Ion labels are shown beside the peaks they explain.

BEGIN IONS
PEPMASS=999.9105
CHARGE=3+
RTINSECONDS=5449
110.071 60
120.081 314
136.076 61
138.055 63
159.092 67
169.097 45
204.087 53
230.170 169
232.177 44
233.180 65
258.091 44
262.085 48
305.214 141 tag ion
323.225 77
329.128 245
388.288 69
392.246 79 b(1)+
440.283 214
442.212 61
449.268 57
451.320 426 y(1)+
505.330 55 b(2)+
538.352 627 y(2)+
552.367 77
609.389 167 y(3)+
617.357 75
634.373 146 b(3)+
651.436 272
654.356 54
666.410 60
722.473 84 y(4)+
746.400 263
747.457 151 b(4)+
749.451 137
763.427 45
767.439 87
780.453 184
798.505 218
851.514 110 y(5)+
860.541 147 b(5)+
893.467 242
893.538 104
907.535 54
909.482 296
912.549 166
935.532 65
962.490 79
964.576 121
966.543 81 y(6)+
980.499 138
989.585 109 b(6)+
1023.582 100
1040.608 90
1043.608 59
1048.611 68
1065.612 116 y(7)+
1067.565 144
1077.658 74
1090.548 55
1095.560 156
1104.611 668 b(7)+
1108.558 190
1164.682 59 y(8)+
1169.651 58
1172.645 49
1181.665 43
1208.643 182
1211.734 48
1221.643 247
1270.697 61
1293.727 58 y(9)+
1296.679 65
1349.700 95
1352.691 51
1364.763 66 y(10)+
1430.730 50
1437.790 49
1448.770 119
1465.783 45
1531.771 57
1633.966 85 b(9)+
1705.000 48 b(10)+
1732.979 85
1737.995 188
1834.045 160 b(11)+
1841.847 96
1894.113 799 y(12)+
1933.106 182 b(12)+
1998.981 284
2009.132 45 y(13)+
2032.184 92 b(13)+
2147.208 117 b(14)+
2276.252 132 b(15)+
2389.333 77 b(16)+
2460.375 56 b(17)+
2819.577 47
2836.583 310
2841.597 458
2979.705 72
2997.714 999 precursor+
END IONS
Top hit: [TMTpro]-SLELLEDPK[TMTpro]AEVVDEIASK[TMTpro]
Est. probability: 0.99
Modified residues: a TMTpro tag on the N-terminus, a TMTpro tag on K9 and a TMTpro tag on K19 | Molecular formula: C115[13C]21H228N24[15N]6O43 | Intensity explained: 43% | Protein match: Nuclear protein localization protein 4 homolog (Nploc4, Q9ES54) | Neutral mass: 2996.710 Da | Peptide ends: one end was not made by the enzyme | Order not shown by the fragments: P8-K9

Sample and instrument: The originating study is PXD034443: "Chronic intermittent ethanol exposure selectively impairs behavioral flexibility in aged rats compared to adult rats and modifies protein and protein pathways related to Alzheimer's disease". Source species: Rattus norvegicus. Sample conditions: material: hippocampus; time: young adult (8 weeks old at start); tmt mix: ethanol gavage and water gavage rats; fraction: 21. The enzyme used for digestion was trypsin. The measurements were made on Q Exactive HF.